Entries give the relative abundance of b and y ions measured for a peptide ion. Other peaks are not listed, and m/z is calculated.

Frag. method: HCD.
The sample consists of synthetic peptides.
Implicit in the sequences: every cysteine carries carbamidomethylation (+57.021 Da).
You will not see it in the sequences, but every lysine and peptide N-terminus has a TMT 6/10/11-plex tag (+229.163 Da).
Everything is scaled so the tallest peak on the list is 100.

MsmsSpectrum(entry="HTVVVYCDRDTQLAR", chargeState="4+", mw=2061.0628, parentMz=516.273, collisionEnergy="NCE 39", peaks={175.12: (41, "y1"), 184.12: (17, "b1++"), 234.64: (27, "b2++"), 246.16: (6, "y2"), 284.18: (17, "b3++"), 333.71: (8, "b4++"), 359.24: (6, "y3"), 367.23: (60, "b1"), 430.24: (37, "y7++"), 468.28: (67, "b2"), 487.30: (11, "y4"), 487.75: (7, "y8++"), 567.35: (47, "b3"), 567.77: (37, "y9++"), 588.35: (26, "y5"), 649.30: (100, "y10++"), 666.41: (20, "b4"), 698.84: (96, "y11++"), 703.37: (8, "y6"), 748.37: (71, "y12++"), 765.48: (3, "b5"), 797.90: (6, "y13++")})

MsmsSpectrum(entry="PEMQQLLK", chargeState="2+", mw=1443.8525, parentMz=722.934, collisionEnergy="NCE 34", peaks={327.22: (2, "b1"), 376.28: (100, "y1"), 456.27: (65, "b2"), 489.36: (45, "y2"), 587.31: (33, "b3"), 602.44: (32, "y3"), 715.36: (34, "b4"), 730.50: (32, "y4"), 843.42: (35, "b5"), 858.56: (20, "y5"), 956.51: (33, "b6"), 989.60: (22, "y6"), 1069.59: (27, "b7"), 1118.64: (6, "y7")})

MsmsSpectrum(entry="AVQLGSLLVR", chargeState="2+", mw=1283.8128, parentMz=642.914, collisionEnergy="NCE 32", peaks={175.12: (100, "y1"), 274.19: (6, "y2"), 301.21: (66, "b1"), 379.25: (4, "y7++"), 387.27: (5, "y3"), 400.28: (52, "b2"), 500.36: (7, "y4"), 528.33: (42, "b3"), 587.39: (5, "y5"), 641.42: (27, "b4"), 644.41: (34, "y6"), 698.44: (14, "b5"), 757.49: (33, "y7"), 785.47: (43, "b6"), 885.55: (61, "y8"), 898.56: (58, "b7"), 984.62: (63, "y9"), 1011.64: (67, "b8"), 1110.71: (40, "b9")})

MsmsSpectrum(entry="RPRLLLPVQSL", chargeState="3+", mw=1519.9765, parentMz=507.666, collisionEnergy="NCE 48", peaks={132.10: (77, "y1"), 193.64: (2, "b1++"), 219.13: (44, "y2"), 320.22: (35, "b3++"), 376.76: (31, "b4++"), 386.27: (19, "b1"), 433.30: (100, "b5++"), 483.32: (2, "b2"), 489.84: (94, "b6++"), 538.37: (51, "b7++"), 587.90: (13, "b8++"), 639.43: (2, "b3"), 651.93: (2, "b9++"), 752.51: (3, "b4"), 865.59: (5, "b5"), 978.68: (2, "b6"), 1075.73: (2, "b7")})

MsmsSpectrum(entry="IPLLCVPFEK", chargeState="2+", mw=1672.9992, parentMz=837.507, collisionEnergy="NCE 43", peaks={343.25: (86, "b1"), 376.28: (39, "y1"), 440.31: (9, "b2"), 505.32: (20, "y2"), 553.39: (17, "b3"), 652.39: (11, "y3"), 666.48: (10, "b4"), 749.44: (100, "y4"), 826.51: (11, "b5"), 848.51: (9, "y5"), 925.57: (3, "b6"), 1008.54: (5, "y6"), 1121.62: (2, "y7"), 1331.76: (5, "y9")})

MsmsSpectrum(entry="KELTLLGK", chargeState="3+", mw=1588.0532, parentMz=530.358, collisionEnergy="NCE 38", peaks={294.22: (8, "b1++"), 358.74: (65, "b2++"), 376.28: (14, "y1"), 415.28: (40, "b3++"), 433.30: (70, "y2"), 465.80: (78, "b4++"), 522.35: (61, "b5++"), 546.38: (48, "y3"), 578.89: (25, "b6++"), 587.43: (4, "b1"), 607.40: (6, "b7++"), 659.47: (24, "y4"), 716.47: (100, "b2"), 760.51: (18, "y5"), 829.55: (5, "b3"), 873.60: (8, "y6"), 930.60: (6, "b4"), 1002.64: (5, "y7"), 1043.69: (4, "b5"), 1156.77: (2, "b6")})

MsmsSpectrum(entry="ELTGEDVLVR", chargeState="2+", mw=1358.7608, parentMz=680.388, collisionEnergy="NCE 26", peaks={175.12: (29, "y1"), 359.21: (21, "b1"), 472.30: (11, "b2"), 486.34: (97, "y4"), 573.34: (9, "b3"), 601.37: (12, "y5"), 759.41: (12, "b5"), 787.43: (3, "y7"), 874.44: (100, "b6"), 888.48: (11, "y8"), 973.50: (20, "b7"), 1001.56: (16, "y9"), 1086.59: (18, "b8"), 1185.66: (29, "b9")})

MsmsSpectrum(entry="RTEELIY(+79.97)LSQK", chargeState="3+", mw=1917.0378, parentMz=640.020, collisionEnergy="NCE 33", peaks={296.19: (5, "y3++"), 308.68: (13, "b3++"), 373.21: (47, "b4++"), 376.28: (74, "y1"), 429.75: (61, "b5++"), 486.29: (84, "b6++"), 504.33: (32, "y2"), 591.37: (81, "y3"), 607.80: (100, "b7++"), 664.35: (36, "b8++"), 704.45: (31, "y4"), 707.86: (11, "b9++"), 745.40: (5, "b4"), 858.49: (10, "b5"), 947.48: (26, "y5"), 971.57: (9, "b6"), 1060.56: (14, "y6")})

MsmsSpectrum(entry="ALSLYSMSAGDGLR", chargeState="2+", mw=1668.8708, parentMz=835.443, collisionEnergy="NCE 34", peaks={175.12: (22, "y1"), 288.20: (1, "y2"), 301.21: (37, "b1"), 345.22: (100, "y3"), 414.29: (26, "b2"), 460.25: (2, "y4"), 501.32: (23, "b3"), 517.27: (2, "y5"), 588.31: (3, "y6"), 614.41: (19, "b4"), 675.34: (6, "y7"), 777.47: (15, "b5"), 806.38: (4, "y8"), 864.50: (13, "b6"), 893.41: (9, "y9"), 995.54: (4, "b7"), 1056.48: (11, "y10"), 1082.58: (5, "b8"), 1153.61: (2, "b9"), 1169.56: (5, "y11"), 1210.63: (2, "b10"), 1256.59: (10, "y12"), 1325.66: (13, "b11"), 1369.68: (8, "y13"), 1382.68: (2, "b12"), 1495.77: (2, "b13")})

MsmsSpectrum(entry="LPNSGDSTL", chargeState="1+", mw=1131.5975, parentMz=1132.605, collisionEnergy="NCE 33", peaks={233.15: (2, "y2"), 343.25: (100, "b1"), 440.31: (5, "b2"), 554.35: (15, "b3"), 579.26: (5, "y6"), 641.38: (11, "b4"), 693.30: (2, "y7"), 698.40: (6, "b5"), 790.36: (71, "y8"), 813.43: (46, "b6"), 900.46: (9, "b7"), 1001.51: (9, "b8")})

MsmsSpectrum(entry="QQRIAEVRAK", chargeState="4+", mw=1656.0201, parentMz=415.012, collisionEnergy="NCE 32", peaks={321.70: (13, "b3++"), 351.74: (100, "y4++"), 358.23: (10, "b1"), 376.28: (20, "y1"), 404.25: (14, "b8+++"), 413.76: (10, "b5++"), 416.27: (9, "y5++"), 447.31: (24, "y2"), 451.78: (36, "y6++"), 478.28: (91, "b6++"), 486.29: (9, "b2"), 508.33: (30, "y7++"), 527.81: (6, "b7++"), 586.38: (7, "y8++")})

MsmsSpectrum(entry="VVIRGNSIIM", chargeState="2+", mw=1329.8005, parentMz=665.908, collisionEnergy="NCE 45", peaks={150.06: (15, "y1"), 263.14: (14, "y2"), 329.24: (64, "b1"), 377.76: (5, "b5++"), 428.31: (100, "b2"), 434.78: (13, "b6++"), 478.30: (38, "b7++"), 534.84: (9, "b8++"), 541.39: (60, "b3"), 697.49: (3, "b4"), 790.42: (3, "y7"), 868.56: (5, "b6"), 903.51: (4, "y8"), 955.59: (10, "b7"), 1002.58: (6, "y9")})

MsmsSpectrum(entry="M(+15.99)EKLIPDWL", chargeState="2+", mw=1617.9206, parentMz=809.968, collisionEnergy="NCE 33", peaks={318.18: (13, "y2"), 377.21: (2, "b1"), 433.21: (1, "y3"), 488.80: (20, "b4++"), 506.25: (2, "b2"), 530.26: (35, "y4"), 545.34: (88, "b5++"), 593.87: (3, "b6++"), 643.34: (3, "y5"), 651.38: (100, "b7++"), 744.42: (17, "b8++"), 863.51: (2, "b3"), 976.59: (6, "b4"), 1089.67: (20, "b5"), 1113.69: (2, "y7"), 1242.73: (1, "y8")})

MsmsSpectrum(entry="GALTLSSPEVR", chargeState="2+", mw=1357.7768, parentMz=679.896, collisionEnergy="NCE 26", peaks={175.12: (30, "y1"), 274.19: (100, "y2"), 287.19: (7, "b1"), 358.23: (15, "b2"), 471.31: (19, "b3"), 500.28: (7, "y4"), 572.36: (15, "b4"), 587.31: (5, "y5"), 674.35: (15, "y6"), 685.44: (15, "b5"), 772.48: (17, "b6"), 787.43: (8, "y7"), 859.51: (34, "b7"), 888.48: (20, "y8"), 1001.56: (14, "y9"), 1072.60: (7, "y10"), 1085.60: (83, "b9"), 1184.67: (16, "b10")})